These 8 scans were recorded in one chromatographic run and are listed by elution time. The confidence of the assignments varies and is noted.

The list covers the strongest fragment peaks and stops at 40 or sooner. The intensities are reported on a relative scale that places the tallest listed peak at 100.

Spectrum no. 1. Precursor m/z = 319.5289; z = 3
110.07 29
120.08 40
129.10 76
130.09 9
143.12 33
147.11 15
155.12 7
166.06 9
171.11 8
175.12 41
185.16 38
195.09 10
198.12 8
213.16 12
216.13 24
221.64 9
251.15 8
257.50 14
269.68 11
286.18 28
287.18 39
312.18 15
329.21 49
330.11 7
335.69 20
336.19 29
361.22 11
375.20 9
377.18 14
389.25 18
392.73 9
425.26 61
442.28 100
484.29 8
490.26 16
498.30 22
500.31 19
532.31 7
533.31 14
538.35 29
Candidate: unknown

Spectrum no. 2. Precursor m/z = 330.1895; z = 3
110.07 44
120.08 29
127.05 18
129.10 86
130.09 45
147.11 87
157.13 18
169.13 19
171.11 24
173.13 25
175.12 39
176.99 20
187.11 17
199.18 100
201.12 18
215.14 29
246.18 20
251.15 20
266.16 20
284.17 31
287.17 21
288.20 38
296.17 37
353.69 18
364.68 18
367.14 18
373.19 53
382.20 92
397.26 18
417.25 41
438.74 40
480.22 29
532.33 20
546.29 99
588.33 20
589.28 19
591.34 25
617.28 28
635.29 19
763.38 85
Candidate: not identified

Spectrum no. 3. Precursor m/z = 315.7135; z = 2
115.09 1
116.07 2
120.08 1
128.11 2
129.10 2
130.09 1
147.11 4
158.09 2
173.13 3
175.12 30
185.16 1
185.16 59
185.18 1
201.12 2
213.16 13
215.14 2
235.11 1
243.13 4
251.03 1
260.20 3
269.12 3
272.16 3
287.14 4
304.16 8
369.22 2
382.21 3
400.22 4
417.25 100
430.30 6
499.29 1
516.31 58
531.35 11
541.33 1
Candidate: no peptide assigned

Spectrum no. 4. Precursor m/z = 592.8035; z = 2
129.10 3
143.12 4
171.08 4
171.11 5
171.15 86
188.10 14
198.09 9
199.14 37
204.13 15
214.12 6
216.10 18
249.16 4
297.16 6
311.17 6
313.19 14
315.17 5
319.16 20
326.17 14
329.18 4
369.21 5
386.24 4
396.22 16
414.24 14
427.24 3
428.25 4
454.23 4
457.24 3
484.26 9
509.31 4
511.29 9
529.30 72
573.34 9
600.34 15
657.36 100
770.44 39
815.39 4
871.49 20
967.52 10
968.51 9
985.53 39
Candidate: unknown
Some peaks fit a peptide that may have been co-isolated: VVNTLGAPIDGK (2+), giving 199.14 b2+; 204.13 y2+; 313.19 b3+; 319.16 y3+; 414.24 b4+; 529.30 y5+; 600.34 y6+; 657.36 y7+; 770.44 y8+; 871.49 y9+; 985.53 y10+

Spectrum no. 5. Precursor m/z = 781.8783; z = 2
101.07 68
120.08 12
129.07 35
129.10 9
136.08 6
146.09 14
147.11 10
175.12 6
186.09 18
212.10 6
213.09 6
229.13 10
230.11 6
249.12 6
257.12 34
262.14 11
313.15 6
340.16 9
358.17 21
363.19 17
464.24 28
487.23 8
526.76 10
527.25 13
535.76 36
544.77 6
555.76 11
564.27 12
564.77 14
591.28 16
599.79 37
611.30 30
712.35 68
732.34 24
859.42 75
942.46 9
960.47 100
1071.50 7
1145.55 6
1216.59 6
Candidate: VPGTGEEFNQSLER (45%)
Assignments: 175.12 y1+; 732.34 y13++; 101.07 imm Q; 120.08 imm F

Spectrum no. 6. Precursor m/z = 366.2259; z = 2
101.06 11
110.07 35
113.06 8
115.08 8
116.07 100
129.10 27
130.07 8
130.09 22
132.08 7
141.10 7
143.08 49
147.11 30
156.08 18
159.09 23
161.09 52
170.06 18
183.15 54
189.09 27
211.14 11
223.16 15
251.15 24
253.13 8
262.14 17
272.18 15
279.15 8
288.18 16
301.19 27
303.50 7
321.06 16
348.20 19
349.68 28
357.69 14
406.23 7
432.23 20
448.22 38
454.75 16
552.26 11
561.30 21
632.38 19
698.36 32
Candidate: VGPALFK (70%)
Assignments: 147.11 y1+; 288.18 y5++; 632.38 y6+; 130.09 y1-NH3+; 129.10 a2+

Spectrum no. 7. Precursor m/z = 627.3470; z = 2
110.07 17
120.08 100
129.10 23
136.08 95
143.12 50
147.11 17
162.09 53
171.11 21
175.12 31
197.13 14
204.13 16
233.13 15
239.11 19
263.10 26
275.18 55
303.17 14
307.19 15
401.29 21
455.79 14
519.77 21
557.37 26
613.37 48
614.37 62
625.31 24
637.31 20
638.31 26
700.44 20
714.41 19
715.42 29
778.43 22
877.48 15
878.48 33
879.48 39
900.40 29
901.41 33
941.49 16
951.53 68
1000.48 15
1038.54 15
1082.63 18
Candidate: unidentified

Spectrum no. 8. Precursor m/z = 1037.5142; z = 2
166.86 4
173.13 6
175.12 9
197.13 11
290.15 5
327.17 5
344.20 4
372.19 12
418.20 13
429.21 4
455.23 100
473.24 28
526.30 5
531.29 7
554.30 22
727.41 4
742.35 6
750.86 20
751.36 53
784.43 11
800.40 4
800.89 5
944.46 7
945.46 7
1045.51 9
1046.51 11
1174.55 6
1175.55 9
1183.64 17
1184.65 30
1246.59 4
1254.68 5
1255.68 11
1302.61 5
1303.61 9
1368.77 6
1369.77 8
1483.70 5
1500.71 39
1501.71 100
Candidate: no reliable match

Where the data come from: Enzyme used for proteolysis: trypsin. Spectra were acquired by HCD fragmentation; the instrument was Orbitrap Exploris 480.